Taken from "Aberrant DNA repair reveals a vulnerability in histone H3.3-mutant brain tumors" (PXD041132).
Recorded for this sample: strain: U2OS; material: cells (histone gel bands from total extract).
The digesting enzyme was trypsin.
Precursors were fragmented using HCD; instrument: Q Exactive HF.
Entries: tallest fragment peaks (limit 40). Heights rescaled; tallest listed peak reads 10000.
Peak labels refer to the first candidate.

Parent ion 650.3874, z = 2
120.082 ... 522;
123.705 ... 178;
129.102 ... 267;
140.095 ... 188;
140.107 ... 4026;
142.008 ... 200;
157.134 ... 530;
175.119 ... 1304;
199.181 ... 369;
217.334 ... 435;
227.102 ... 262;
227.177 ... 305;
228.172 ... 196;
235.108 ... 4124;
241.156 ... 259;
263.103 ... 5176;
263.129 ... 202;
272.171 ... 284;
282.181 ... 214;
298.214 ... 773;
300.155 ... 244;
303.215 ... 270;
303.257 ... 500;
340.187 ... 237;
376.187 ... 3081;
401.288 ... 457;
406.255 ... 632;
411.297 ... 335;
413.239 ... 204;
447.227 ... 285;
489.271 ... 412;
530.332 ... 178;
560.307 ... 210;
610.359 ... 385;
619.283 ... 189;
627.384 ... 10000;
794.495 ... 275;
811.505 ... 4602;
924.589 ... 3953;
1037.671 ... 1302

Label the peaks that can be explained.
175.12 = y1, 401.29 = y3, 530.33 = y4, 627.38 = y5, 811.51 = y6, 406.26 = y6++, 924.59 = y7, 1037.67 = y8, 263.10 = b2, 376.19 = b3, 489.27 = b4, 610.36 = y5-NH3, 235.11 = a2, 199.18 = int LL-CO, 227.10 = int PE, 227.18 = int LL, 282.18 = int K(+56.03)P, 298.21 = int LK(+56.03), 340.19 = int PEL, 411.30 = int LLK(+56.03), 120.08 = Imm-F

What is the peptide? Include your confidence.
* DFLLK(+56.03)PELLR [90%]

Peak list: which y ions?
y1, y3, y4, y5, y6, y7 and y8.